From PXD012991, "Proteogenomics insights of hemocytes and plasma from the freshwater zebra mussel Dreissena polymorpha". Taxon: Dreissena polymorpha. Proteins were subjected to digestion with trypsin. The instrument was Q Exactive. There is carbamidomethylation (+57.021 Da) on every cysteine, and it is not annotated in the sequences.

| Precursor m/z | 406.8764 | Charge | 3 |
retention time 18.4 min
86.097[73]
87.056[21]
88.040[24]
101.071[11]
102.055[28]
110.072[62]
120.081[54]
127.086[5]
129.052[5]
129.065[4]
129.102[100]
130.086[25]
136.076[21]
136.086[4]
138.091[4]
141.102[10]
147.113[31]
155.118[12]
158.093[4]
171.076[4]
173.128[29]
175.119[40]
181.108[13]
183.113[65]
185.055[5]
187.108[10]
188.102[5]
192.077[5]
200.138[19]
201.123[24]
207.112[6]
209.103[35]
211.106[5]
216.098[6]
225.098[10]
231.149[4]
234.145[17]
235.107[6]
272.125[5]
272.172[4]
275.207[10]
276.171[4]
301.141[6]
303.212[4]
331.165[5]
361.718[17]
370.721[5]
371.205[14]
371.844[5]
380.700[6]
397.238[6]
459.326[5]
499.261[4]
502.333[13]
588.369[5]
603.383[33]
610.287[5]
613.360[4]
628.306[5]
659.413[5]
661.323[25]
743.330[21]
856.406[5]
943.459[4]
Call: KFSLDEQHSK
Match confidence: confident
Modifications: none
Molecular formula: C53H83N15O18
Explained intensity: 47%
Protein: SLIT-ROBO Rho GTPase activating protein (DPMN_005057, A0A9D4MSH6)
Position in protein: 438-447
Species: Dreissena polymorpha
Order taken from the database: K1-F2
Ions assigned: 86.097 = imm. L/I | 88.040 = imm. D | 101.071 = imm. Q | 102.055 = imm. E | 110.072 = imm. H | 120.081 = imm. F | 129.102 = y1-18 | 130.086 = y1-17 | 147.113 = y1 | 234.145 = y2 | 276.171 = b2 | 371.205 = y3 | 499.261 = y4 | 610.287 = y5-18 | 628.306 = y5 | 743.330 = y6 | 856.406 = y7 | 943.459 = y8